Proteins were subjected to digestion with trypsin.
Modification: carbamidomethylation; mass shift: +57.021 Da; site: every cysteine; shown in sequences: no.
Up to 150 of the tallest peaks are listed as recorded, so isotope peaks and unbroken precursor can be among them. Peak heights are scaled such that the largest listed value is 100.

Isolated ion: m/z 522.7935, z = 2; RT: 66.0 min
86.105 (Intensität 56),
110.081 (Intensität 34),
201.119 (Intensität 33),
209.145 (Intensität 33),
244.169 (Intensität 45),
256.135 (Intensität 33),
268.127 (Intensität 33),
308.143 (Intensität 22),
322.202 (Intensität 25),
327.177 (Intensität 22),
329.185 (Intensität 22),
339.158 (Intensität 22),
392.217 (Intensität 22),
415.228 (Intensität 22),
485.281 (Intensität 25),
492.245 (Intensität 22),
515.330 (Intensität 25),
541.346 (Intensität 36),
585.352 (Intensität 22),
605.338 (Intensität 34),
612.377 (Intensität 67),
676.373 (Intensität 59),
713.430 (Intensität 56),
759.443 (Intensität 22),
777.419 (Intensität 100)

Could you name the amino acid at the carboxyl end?
K = lysine.

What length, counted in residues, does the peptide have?
10 amino acid residues.

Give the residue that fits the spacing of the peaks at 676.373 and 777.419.
For a gap of 101.046, the match is threonine (T), with residue mass 101.048.

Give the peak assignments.
- 244.169: y2 +PK
- 492.245: y4 +TM[Oxidation]
- 605.338: y5 +L
- 676.373: y6 +A
- 777.419: y7 +T
- 612.377: y6-CH4SO

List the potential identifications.
IGPTALTM[Oxidation]PK
Estimated probability: 99%